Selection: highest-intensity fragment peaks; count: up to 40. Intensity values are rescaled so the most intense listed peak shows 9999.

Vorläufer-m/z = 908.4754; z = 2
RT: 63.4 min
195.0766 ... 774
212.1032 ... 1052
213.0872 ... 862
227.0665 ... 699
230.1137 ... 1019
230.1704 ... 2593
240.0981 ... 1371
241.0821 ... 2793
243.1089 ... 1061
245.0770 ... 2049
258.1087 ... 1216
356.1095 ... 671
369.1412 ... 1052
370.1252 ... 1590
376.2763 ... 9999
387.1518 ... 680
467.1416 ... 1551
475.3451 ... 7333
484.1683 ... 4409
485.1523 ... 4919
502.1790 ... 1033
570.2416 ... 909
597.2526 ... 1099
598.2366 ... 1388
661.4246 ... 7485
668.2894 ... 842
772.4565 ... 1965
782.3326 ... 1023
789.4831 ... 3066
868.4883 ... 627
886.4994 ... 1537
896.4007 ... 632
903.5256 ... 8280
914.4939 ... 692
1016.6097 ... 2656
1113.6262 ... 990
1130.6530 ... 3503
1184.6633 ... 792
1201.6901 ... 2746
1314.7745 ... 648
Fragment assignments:
- 227.0665: internal-ED-H2O
- 230.1137: a2+
- 230.1704: tag ion
- 240.0981: b2-H2O+
- 241.0821: b2-NH3+
- 243.1089: internal-NQ
- 245.0770: internal-ED
- 258.1087: b2+
- 369.1412: b3-H2O+
- 370.1252: b3-NH3+
- 376.2763: y1+
- 387.1518: b3+
- 475.3451: y2+
- 484.1683: b4-H2O+
- 485.1523: b4-NH3+
- 502.1790: b4+
- 597.2526: b5-H2O+
- 598.2366: b5-NH3+
- 661.4246: y3+
- 668.2894: b6-H2O+
- 772.4565: y4-NH3+
- 782.3326: b7-H2O+
- 789.4831: y4+
- 886.4994: y5-NH3+
- 896.4007: b8-NH3+
- 903.5256: y5+
- 1016.6097: y6+
- 1113.6262: y7-NH3+
- 1130.6530: y7+
- 1184.6633: y8-NH3+
- 1201.6901: y8+
- 1314.7745: y9+
Candidate peptides:
1. QEEDLANINQWVK(+229.16) - near certain, 99%
PTMs: a TMT 6/10/11-plex tag on K13
Theoretical neutral mass: 1814.9366 Da
Precursor error: -0.2 ppm
Explained intensity: 92%
Protein: Alpha-2-antiplasmin (Serpinf2, Q61247)
Precursor neutral mass: 1814.936 Da

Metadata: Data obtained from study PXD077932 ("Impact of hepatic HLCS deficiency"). The material is from Mus musculus. Experimental condition: run type: fraction series; material: liver; genotype: Hlcs floxed; time: 24 h fasted; tmt mix: eGFP-injected control and iCre-injected Hlcs liver knockout; fraction: 18. The sample was digested using trypsin. Fragmentation by HCD; spectra measured on Orbitrap Fusion Lumos.